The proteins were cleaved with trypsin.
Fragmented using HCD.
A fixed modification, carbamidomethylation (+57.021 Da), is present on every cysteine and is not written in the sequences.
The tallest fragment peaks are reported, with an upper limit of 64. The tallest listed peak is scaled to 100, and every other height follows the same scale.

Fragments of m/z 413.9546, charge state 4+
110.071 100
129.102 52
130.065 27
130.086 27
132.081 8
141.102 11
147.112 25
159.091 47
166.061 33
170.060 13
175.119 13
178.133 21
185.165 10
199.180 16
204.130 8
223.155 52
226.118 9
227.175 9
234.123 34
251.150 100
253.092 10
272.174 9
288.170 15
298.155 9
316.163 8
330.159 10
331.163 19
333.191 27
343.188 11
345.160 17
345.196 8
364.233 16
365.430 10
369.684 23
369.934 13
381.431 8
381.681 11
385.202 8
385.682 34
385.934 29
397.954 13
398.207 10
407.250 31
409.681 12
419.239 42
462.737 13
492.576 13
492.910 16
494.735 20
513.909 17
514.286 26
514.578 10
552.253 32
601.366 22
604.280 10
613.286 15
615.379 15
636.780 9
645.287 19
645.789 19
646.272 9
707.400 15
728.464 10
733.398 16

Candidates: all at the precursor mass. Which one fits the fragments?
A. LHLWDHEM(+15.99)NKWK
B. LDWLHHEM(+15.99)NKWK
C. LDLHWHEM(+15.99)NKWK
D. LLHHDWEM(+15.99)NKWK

Pick A, LHLWDHEM(+15.99)NKWK. Series b and y, matched ions: 10 for A, 6 for B, 6 for C and 8 for D.

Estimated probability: 99%
Identified fragments:
immonium H	110.071
y1-H2O	129.102
y1-NH3	130.086
y1	147.112
immonium W	159.091
a2	223.155
b2	251.150
y4^2	288.170
y2-NH3	316.163
y7^3	330.159
y2	333.191
b3	364.233
y11^4	385.682
y11^4 13C	385.934
p-CH4SO^4	397.954
p-CH4SO^4 13C	398.207
y7-CH4SO^2	462.737
y7^2	494.735
y11^3	513.909
y8^2	552.253
y9-CH4SO^2	613.286
y9-NH3^2	636.780
y9^2	645.287
y9^2 13C	645.789